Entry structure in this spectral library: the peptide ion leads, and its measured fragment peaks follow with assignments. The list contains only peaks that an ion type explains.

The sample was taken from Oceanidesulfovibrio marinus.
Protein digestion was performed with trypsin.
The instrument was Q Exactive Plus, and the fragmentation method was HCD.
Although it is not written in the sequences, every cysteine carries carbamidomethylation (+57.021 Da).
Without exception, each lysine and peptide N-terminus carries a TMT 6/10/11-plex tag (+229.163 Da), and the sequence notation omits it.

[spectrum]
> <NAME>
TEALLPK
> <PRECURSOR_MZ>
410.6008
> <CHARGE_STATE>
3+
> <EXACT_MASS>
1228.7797
230.170;157 <intact tag>
237.168;584 <y(2)^2>
293.709;13 <y(3)^2>
331.217;23 <b(1)>
376.275;385 <y(1)>
432.265;10 <a(2)>
460.260;123 <b(2)>
473.328;999 <y(2)>
503.303;52 <a(3)>
531.297;655 <b(3)>
586.411;20 <y(3)>
616.386;96 <a(4)>
644.381;705 <b(4)>
757.465;54 <b(5)>
Certainty: near certain, 98%

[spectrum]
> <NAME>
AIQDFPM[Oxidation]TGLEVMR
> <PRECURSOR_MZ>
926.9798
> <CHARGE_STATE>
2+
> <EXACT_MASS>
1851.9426
102.055;19 <Imm-E>
120.081;82 <Imm-F>
175.119;99 <y(1)>
230.170;133 <intact tag>
273.212;44 <a(1)>
289.132;15 <y(2)-17>
301.207;126 <b(1)>
386.296;22 <a(2)>
405.224;29 <y(3)>
414.290;74 <b(2)>
542.351;36 <b(3)>
657.376;196 <b(4)>
704.376;20 <y(6)>
776.452;38 <a(5)>
804.445;63 <b(5)>
894.979;999 <precursor-64^2>
917.973;31 <precursor-18^2>
985.511;45 <y(9)-64>
1049.515;29 <y(9)>
1132.580;77 <y(10)-64>
1196.582;35 <y(10)>
1247.605;17 <y(11)-64>
1375.667;16 <y(12)-64>
1488.748;20 <y(13)-64>
Certainty: near certain, 99%

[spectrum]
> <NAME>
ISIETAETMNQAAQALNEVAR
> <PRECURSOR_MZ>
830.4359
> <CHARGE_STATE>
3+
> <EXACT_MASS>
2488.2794
101.071;128 <Imm-Q>
102.055;126 <Imm-E>
104.053;384 <Imm-M>
175.119;370 <y(1)>
200.102;187 <int(QA)>
201.087;110 <int(AE)>
205.100;93 <int(TM-28)>
230.170;151 <intact tag>
233.095;90 <int(TM)>
243.108;311 <int(NQ)>
246.090;118 <int(MN)>
246.155;356 <y(2)>
271.140;96 <int(QAA)>
314.146;123 <int(NQA)>
343.253;134 <b(1)>
345.224;213 <y(3)>
474.266;176 <y(4)>
543.368;179 <b(3)>
588.309;454 <y(5)>
672.412;384 <b(4)>
701.393;478 <y(6)>
755.452;103 <b(5)-18>
772.429;682 <y(7)>
773.456;450 <b(5)>
826.489;108 <b(6)-18>
844.496;480 <b(6)>
883.464;140 <y(8)-17>
900.489;515 <y(8)>
971.526;999 <y(9)>
973.538;769 <b(7)>
1042.563;696 <y(10)>
1056.576;326 <b(8)-18>
1074.588;404 <b(8)>
1170.614;138 <y(11)>
1187.620;134 <b(9)-18>
1205.625;126 <b(9)>
1284.662;191 <y(12)>
1319.666;106 <b(10)>
Certainty: near certain, 99%

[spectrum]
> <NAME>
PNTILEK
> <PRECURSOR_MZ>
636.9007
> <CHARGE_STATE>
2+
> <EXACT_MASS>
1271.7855
230.170;999 <intact tag>
376.275;420 <y(1)>
441.266;79 <b(2)>
487.307;38 <y(2)-18>
505.318;127 <y(2)>
542.313;95 <b(3)>
618.402;164 <y(3)>
627.401;37 <a(4)>
627.893;87 <precursor-18^2>
628.390;154 <precursor-17^2>
655.397;95 <b(4)>
731.487;56 <y(4)>
768.484;84 <b(5)>
897.525;79 <b(6)>
Certainty: near certain, 99%

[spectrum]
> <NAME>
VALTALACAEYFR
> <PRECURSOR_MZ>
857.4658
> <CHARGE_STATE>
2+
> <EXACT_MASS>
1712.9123
120.081;388 <Imm-F>
136.076;114 <Imm-Y>
158.092;161 <y(1)-17>
175.119;914 <y(1)>
230.170;999 <intact tag>
301.243;364 <a(1)>
305.160;84 <y(2)-17>
329.238;602 <b(1)>
400.275;511 <b(2)>
485.250;174 <y(3)>
513.359;342 <b(3)>
614.407;174 <b(4)>
685.443;170 <b(5)>
798.527;180 <b(6)>
869.566;145 <b(7)>
916.399;114 <y(7)>
1029.479;104 <y(8)>
1100.513;104 <y(9)>
1201.563;247 <y(10)>
1229.674;105 <b(10)>
1314.649;131 <y(11)>
1385.688;322 <y(12)>
Certainty: near certain, 99%

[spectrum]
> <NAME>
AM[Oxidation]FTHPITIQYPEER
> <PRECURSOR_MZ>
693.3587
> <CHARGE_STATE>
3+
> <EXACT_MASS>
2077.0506
110.071;999 <Imm-H>
120.081;161 <Imm-F>
136.075;682 <Imm-Y>
175.119;698 <y(1)>
230.170;633 <intact tag>
294.181;122 <int(PIT-18)>
301.207;226 <b(1)>
304.161;421 <y(2)>
312.191;261 <int(PIT)>
408.207;126 <b(5)-18^2>
417.212;435 <b(5)^2>
522.279;210 <b(7)^2>
530.257;299 <y(4)>
563.800;257 <b(8)-18^2>
572.803;127 <b(8)^2>
623.328;170 <y(10)^2>
632.360;228 <b(4)-64>
672.024;269 <precursor-64^3>
696.358;290 <b(4)>
769.419;294 <b(5)-64>
821.378;317 <y(6)>
833.416;424 <b(5)>
934.463;303 <y(7)>
1035.510;848 <y(8)>
1245.647;433 <y(10)>
Certainty: near certain, 99%